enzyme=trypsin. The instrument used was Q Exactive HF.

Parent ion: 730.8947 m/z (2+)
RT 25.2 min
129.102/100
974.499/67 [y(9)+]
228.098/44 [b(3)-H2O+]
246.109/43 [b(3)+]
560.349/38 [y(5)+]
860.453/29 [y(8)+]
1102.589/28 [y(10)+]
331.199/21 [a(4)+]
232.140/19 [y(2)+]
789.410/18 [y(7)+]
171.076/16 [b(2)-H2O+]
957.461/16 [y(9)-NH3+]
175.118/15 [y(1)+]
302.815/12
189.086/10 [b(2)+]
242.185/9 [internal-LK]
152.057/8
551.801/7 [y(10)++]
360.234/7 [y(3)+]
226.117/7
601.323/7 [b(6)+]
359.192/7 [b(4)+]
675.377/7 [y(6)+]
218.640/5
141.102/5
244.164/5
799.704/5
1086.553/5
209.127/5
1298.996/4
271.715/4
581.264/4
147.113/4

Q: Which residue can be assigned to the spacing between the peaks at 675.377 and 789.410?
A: Delta = 114.033; match: asparagine (N) (residue mass 114.043).

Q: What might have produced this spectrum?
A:
- TSGLKNANDSLKGR	0.99